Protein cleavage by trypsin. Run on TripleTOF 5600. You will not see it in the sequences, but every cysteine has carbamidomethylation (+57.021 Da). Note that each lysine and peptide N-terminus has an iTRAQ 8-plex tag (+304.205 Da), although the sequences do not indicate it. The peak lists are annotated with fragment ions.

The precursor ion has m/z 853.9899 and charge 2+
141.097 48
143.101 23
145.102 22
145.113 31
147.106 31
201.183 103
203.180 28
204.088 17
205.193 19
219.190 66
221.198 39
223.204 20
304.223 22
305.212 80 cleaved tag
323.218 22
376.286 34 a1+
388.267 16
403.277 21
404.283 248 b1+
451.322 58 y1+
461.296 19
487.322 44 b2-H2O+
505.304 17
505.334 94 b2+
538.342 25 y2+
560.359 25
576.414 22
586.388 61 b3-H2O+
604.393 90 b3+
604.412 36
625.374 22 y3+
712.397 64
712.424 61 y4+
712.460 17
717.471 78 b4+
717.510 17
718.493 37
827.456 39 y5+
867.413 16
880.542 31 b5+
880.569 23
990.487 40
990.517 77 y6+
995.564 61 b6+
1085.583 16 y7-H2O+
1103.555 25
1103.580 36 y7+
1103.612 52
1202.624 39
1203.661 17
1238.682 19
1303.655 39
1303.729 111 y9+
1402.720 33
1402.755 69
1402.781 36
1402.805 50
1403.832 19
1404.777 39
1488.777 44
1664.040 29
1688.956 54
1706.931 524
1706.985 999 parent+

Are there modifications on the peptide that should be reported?
Negative.

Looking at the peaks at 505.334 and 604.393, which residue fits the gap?
Subtraction gives 99.059, which matches the residue mass of valine (V) (99.068).

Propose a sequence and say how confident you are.
- VTVIYDSSSK | 99%

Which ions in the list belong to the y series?
y1, y2, y3, y4, y5, y6, y7 and y9.